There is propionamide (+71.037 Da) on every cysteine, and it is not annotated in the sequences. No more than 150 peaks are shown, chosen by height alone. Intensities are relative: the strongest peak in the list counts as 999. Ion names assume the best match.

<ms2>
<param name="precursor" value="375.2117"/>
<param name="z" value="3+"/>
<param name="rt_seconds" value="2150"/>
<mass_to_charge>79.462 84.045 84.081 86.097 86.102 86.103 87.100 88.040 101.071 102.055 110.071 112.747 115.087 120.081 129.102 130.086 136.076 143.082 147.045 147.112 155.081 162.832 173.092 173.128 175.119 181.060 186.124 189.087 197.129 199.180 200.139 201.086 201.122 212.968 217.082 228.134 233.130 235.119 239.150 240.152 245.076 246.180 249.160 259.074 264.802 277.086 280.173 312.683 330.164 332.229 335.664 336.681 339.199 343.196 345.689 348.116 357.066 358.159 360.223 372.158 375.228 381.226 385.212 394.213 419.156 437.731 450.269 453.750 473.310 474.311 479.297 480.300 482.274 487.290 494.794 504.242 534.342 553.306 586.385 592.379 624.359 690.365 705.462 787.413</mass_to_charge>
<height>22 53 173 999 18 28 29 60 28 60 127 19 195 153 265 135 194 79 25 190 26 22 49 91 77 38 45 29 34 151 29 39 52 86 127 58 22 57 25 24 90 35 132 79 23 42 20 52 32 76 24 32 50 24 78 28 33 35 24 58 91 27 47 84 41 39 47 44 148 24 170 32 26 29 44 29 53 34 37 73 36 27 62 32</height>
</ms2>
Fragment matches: [(84.045, "immonium E-H2O"), (84.081, "immonium K-NH3"), (86.097, "immonium L/I"), (87.100, "immonium L/I iso1"), (102.055, "immonium E"), (115.087, "a2"), (120.081, "immonium F"), (129.102, "y1-H2O"), (130.086, "y1-NH3"), (143.082, "b2"), (147.112, "y1"), (332.229, "y3"), (419.156, "b4"), (479.297, "y4"), (480.300, "y4 iso1"), (482.274, "y8-H2O²⁺"), (592.379, "y5"), (705.462, "y6")]
Rank 1: AAEM(ox)LLFGKK
How sure: very strong
PTMs: oxidation on M4
Theoretical neutral mass: 1122.6107 Da
Error: +2.3 ppm
Source protein: Enoyl-CoA delta isomerase 2 (ECI2, A0AAA9TZC7)
Neutral mass: 1122.613 Da
Order not fixed by the main ion series: E3-M4, G8-K9

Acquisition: The sample material stems from Bos taurus. Experimental condition: strain: German Holstein; material: kidney cortex and medulla; medium: total mixed ration, 15% crude protein. Digestion enzyme: trypsin. Instrument for these spectra: Q Exactive HF.